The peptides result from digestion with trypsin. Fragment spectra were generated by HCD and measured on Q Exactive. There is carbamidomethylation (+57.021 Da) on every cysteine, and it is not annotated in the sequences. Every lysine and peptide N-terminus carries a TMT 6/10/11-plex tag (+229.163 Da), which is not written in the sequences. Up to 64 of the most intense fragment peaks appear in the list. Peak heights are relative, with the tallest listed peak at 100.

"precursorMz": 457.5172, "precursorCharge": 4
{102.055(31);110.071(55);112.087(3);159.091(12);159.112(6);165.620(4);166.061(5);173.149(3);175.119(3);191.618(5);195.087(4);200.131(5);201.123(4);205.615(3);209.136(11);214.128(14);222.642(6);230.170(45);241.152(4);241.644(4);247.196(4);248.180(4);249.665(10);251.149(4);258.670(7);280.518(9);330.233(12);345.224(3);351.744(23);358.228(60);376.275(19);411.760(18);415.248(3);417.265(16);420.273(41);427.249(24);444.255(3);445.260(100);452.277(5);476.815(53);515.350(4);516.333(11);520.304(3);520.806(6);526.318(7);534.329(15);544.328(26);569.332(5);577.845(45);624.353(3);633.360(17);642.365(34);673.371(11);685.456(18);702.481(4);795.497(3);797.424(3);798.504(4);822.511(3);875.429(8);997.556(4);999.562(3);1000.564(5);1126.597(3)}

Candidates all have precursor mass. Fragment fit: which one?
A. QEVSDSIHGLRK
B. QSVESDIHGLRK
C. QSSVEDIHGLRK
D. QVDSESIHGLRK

B, QSVESDIHGLRK. Compare the matched b and y ions: 10 for A, 14 for B, 10 for C and 8 for D.

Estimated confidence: 0.99
Peaks accounted for: [(102.055, "imm. E"), (110.071, "imm. H"), (112.087, "imm. R-NH3"), (195.087, "internal HG"), (230.170, "whole tag"), (251.149, "internal IH"), (280.518, "y5+++"), (330.233, "a1"), (351.744, "y4++"), (358.228, "b1"), (376.275, "y1"), (411.760, "y5-NH3++"), (417.265, "a2"), (420.273, "y5++"), (427.249, "b2-H2O"), (445.260, "b2"), (476.815, "y6++"), (515.350, "y2-NH3"), (516.333, "a3"), (526.318, "b3-H2O"), (534.329, "y7++"), (544.328, "b3"), (569.332, "y8-NH3++"), (577.845, "y8++"), (633.360, "y9-H2O++"), (642.365, "y9++"), (673.371, "b4"), (685.456, "y4-NH3"), (702.481, "y4"), (822.511, "y5-NH3"), (875.429, "b6")]